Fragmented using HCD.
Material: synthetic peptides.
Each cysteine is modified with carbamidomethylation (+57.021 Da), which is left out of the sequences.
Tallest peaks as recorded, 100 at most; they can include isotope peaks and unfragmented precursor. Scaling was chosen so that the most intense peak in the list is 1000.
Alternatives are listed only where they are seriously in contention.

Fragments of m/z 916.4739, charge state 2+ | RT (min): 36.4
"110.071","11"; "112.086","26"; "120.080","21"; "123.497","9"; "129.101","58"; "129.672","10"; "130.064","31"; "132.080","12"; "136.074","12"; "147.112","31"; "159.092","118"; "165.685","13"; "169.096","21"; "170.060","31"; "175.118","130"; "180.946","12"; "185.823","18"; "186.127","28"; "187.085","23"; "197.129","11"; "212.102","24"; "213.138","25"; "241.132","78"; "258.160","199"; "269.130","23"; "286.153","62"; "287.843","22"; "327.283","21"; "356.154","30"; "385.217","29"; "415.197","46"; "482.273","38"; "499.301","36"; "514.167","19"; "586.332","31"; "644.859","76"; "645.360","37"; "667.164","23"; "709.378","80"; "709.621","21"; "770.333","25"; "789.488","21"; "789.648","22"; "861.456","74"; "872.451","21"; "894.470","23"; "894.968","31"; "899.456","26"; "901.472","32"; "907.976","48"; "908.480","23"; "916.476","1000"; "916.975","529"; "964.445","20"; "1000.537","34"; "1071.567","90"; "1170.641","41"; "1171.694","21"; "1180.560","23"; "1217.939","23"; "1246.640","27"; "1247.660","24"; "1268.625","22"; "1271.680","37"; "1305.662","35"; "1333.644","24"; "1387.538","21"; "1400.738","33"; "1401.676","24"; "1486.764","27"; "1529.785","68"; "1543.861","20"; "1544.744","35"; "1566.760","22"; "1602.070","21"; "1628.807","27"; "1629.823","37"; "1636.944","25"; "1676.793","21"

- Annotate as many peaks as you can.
  916.48 is p^2, 916.98 is p^2 13C, 258.16 is a2, 175.12 is y1, 159.09 is immonium W, 1071.57 is y9-17, 709.38 is y12^2, 644.86 is y11^2, 861.46 is y7, 1529.79 is y13-17, 286.15 is b2, 415.20 is b3, 1170.64 is y10-17, 482.27 is y4-17, 1271.68 is y11-17, 645.36 is y11^2 13C, 499.30 is y4, 1305.66 is a11, 1544.74 is b13, 1000.54 is y8-17, 1400.74 is y12-17, 586.33 is y5, 385.22 is y3-17, 112.09 is immonium R-17, 212.10 is internal PN, 1333.64 is b11, 120.08 is immonium F

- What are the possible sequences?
  WVEETVARFQSPNIR
Probability: 99%

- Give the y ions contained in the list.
  y1, y4, y5, y7, y11 and y12.

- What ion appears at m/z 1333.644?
  The m/z 1333.644 peak is b11, meaning the first 11 residues (WVEETVARFQS), charge 1+.

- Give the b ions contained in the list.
  b2, b3, b11 and b13.